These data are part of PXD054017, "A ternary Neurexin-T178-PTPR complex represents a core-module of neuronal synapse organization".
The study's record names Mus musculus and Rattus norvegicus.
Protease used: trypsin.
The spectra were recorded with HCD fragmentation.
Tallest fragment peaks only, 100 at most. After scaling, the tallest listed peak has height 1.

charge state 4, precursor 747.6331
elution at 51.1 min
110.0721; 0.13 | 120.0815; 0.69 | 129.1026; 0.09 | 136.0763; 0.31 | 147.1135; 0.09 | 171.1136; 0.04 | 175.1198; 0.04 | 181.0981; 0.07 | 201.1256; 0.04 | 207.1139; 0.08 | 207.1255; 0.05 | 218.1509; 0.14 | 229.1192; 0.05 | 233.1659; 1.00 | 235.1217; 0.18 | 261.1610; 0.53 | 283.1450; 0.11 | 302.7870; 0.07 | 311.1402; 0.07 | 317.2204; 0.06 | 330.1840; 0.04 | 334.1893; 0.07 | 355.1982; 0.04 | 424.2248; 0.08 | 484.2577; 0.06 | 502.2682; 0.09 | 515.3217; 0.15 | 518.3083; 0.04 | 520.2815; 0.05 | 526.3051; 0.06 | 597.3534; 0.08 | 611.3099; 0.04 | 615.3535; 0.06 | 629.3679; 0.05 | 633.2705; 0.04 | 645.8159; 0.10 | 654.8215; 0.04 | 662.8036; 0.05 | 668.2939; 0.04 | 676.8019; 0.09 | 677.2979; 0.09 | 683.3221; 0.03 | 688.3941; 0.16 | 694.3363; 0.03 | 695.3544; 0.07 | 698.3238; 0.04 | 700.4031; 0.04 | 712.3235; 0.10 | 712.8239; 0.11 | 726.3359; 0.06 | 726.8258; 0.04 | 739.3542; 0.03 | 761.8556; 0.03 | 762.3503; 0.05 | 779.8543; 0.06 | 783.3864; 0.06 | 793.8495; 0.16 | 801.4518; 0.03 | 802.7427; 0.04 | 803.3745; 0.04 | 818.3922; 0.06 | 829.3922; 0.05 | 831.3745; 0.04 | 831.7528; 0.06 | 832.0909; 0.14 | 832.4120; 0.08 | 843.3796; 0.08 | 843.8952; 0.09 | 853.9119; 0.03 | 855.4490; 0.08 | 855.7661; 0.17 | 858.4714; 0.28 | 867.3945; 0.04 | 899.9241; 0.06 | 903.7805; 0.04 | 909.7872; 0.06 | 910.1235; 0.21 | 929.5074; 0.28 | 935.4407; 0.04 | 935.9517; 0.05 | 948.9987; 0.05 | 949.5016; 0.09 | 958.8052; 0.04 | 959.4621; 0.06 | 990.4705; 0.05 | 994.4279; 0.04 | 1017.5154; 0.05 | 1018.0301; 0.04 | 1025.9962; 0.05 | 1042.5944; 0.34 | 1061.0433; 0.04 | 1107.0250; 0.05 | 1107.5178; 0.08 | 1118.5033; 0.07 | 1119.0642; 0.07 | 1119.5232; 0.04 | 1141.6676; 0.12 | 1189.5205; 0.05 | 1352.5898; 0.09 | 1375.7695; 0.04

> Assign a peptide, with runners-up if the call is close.
IFYASGLDSHYQTEPHVLAGTANPTVAK
Reliability: 0.99

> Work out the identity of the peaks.
- 110.0721: imm. H
- 120.0815: imm. F
- 129.1026: y1-H2O
- 136.0763: imm. Y
- 147.1135: y1
- 171.1136: internal-GL
- 201.1256: y2-NH3
- 207.1255: internal-PH-CO
- 218.1509: y2
- 229.1192: internal-LD
- 233.1659: a2
- 235.1217: internal-PH
- 261.1610: b2
- 283.1450: internal-FY-CO
- 311.1402: internal-FY
- 317.2204: y3
- 334.1893: internal-PHV
- 424.2248: b3
- 515.3217: y5
- 518.3083: internal-PHVLA
- 629.3679: y6
- 688.3941: y14^2+
- 700.4031: y7
- 801.4518: y8
- 802.7427: y23^3+
- 831.7528: y24^3+
- 832.0909: y24^3+ isotope
- 858.4714: y9
- 909.7872: y26^3+
- 929.5074: y10
- 948.9987: y18^2+
- 949.5016: y18^2+ isotope
- 958.8052: y27^3+
- 1042.5944: y11
- 1061.0433: y20^2+
- 1141.6676: y12
- 1375.7695: y14

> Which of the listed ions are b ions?
b2 and b3.